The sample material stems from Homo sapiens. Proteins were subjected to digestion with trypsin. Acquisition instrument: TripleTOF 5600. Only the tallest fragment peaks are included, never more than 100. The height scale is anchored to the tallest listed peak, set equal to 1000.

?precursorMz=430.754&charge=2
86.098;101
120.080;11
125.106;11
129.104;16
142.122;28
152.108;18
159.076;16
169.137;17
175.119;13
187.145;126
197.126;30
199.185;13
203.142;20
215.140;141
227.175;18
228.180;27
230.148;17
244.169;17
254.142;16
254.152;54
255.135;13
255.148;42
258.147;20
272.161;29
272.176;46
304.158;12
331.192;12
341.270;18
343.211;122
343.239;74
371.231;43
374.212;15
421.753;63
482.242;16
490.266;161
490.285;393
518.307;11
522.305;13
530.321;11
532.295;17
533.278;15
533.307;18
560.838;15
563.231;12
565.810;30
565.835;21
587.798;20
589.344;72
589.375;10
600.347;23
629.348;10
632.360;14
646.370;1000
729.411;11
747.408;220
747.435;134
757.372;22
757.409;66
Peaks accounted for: immonium L/I = 86.098 | immonium F = 120.080 | internal-TG = 159.076 | y1 = 175.119 | a2 = 187.145 | b2-H2O = 197.126 | b2 = 215.140 | a3 = 244.169 | b3-H2O = 254.152 | y2-NH3 = 255.148 | internal-TGV = 258.147 | b3 = 272.161 | y2 = 272.176 | y3 = 343.211 | a4 = 343.239 | b4 = 371.231 | y7²⁺ = 374.212 | precursor-H2O²⁺ = 421.753 | y4 = 490.285 | b5 = 518.307 | b6 = 589.344 | y6-NH3 = 629.348 | y6 = 646.370 | y7-H2O = 729.411 | y7 = 747.408
Proposed sequence: LTGVFAPR (90%)
Calculated mass: 859.4916 Da | Explained intensity: 75% | Backbone bonds with an ion: 7 of 7 | Observed mass: 859.493 Da | Order taken from the database: none